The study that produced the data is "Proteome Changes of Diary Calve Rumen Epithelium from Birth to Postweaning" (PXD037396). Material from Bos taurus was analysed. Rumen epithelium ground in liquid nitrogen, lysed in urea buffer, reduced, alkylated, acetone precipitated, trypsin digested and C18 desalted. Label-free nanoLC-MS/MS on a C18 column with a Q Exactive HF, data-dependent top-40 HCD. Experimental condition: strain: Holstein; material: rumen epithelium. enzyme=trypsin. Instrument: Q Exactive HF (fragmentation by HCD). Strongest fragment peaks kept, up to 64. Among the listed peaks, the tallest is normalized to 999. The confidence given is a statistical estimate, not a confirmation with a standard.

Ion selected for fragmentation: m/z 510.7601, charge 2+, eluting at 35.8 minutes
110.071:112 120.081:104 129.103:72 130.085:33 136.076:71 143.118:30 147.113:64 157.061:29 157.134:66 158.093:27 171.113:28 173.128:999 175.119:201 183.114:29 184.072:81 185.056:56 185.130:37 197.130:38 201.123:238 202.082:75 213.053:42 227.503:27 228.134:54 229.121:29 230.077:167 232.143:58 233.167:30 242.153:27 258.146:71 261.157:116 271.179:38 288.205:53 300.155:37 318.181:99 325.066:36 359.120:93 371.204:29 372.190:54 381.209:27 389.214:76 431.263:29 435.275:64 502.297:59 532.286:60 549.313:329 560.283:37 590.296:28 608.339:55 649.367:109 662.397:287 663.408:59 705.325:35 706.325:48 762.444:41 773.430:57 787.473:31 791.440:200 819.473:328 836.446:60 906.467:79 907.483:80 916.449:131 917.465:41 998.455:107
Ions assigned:
m/z 175.12: y1 +R
m/z 288.21: y2 +L
m/z 435.28: y3 +F
m/z 549.31: y4 +N
m/z 662.40: y5 +I
m/z 791.44: y6 +E
m/z 906.47: y7 +D
m/z 230.08: b2 +ND
m/z 359.12: b3 +E
m/z 158.09: y1-NH3
m/z 271.18: y2-NH3
m/z 532.29: y4-NH3
m/z 773.43: y6-H2O
m/z 213.05: b2-NH3
m/z 202.08: a2
m/z 120.08: immonium F
Best hit: NDEINFLR
How sure: high, 99%
Mods: none
Chemical formula: C44H69N13O15
Calculated mass: 1019.5036 Da
Error: +2.0 ppm
Explained intensity: 32%
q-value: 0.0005
Observed mass: 1019.506 Da
Cleavage: one end was not made by the enzyme
Order not shown by the fragments: none